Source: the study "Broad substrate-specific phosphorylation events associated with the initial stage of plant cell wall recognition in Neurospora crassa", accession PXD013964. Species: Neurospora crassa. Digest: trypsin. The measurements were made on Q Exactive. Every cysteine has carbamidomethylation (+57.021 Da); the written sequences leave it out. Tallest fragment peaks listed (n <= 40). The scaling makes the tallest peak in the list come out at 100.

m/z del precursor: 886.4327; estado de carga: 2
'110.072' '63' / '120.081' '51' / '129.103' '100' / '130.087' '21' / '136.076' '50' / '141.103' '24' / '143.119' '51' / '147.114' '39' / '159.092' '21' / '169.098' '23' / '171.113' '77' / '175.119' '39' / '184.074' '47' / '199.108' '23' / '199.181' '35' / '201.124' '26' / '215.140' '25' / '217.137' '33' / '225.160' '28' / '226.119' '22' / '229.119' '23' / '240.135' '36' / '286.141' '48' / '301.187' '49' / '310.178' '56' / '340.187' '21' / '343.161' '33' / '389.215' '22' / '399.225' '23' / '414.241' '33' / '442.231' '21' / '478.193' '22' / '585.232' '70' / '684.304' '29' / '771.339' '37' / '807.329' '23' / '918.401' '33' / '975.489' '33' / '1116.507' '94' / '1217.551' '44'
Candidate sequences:
- LGLDGVTPTFSVCDYK (confidence 0.99)
Chemical formula: C79H122N18O26S
Monoisotopic mass: 1770.8498 Da
Error: +0.6 ppm
Bonds covered: 10 of 15
Source protein: N-acetyltransferase B complex non catalytic subunit (NCU02218, Q7S4H5)
Organism: Neurospora crassa
Observed mass: 1770.851 Da
Order taken from the database: L1-G2, L3-D4, G5-V6, P8-T9, C13-D14
Peak assignments: 120.081 [F immonium]; 129.103 [y1-H2O]; 130.087 [y1-NH3]; 136.076 [Y immonium]; 143.119 [a2]; 147.114 [y1]; 171.113 [b2]; 199.108 [internal TP]; 201.124 [internal VT]; 229.119 [internal LD]; 286.141 [internal GLD]; 310.178 [y2]; 343.161 [internal GLDG]; 399.225 [b4]; 585.232 [y4]; 684.304 [y5]; 771.339 [y6]; 918.401 [y7]; 1116.507 [y9]; 1217.551 [y10]